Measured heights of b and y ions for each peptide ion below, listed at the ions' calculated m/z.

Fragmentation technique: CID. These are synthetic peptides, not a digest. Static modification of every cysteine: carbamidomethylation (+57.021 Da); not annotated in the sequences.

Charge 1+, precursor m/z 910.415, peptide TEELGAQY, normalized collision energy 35
729.341 <100> b7+
680.325 <29> y6+
601.283 <60> b6+
551.282 <29> y5+
530.246 <10> b5+
473.224 <11> b4+
438.198 <9> y4+
381.177 <3> y3+
360.140 <6> b3+
310.140 <7> y2+

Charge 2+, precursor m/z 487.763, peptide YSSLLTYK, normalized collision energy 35
828.414 <3> b7+
811.456 <32> y7+
724.424 <100> y6+
665.350 <2> b6+
637.392 <20> y5+
564.303 <6> b5+
524.308 <31> y4+
451.219 <8> b4+
411.224 <18> y3+
406.232 <1> y7++
338.135 <2> b3+
310.176 <6> y2+
251.103 <33> b2+
147.113 <2> y1+

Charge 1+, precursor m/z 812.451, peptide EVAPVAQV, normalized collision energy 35
695.372 <36> b7+
584.340 <36> y6+
567.314 <24> b6+
513.303 <100> y5+
496.277 <10> b5+
397.208 <3> b4+
317.182 <4> y3+
300.155 <2> b3+

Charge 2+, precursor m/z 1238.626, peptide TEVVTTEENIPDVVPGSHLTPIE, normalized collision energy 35
1845.923 <1> y17+
1716.880 <4> y16+
1587.838 <3> y15+
1526.758 <37> b14+
1473.795 <5> y14+
1427.690 <11> b13+
1360.711 <79> y13+
1263.658 <3> y12+
1213.595 <4> b11+
1165.100 <12> b22++
1148.631 <4> y11+
1116.542 <44> b10+
1074.047 <2> y20++
1060.031 <3> b20++
1049.563 <24> y10+
1003.458 <5> b9+
952.965 <11> b18++
950.494 <100> y9+
889.415 <1> b8+
853.441 <2> y8+
574.819 <3> y11++
459.245 <1> y4+
358.197 <3> y3+

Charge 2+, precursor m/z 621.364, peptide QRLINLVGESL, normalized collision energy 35
1110.627 <2> b10+
1023.595 <27> b9+
957.562 <25> y9+
894.552 <8> b8+
837.531 <73> b7+
738.462 <20> b6+
731.393 <10> y7+
625.378 <2> b5+
555.817 <100> b10++
512.301 <22> b9++
511.335 <19> b4+
504.266 <18> y5+
447.780 <4> b8++
419.269 <4> b7++
405.198 <15> y4+
398.251 <2> b3+
369.735 <3> b6++
348.177 <1> y3+
285.167 <3> b2+
219.134 <18> y2+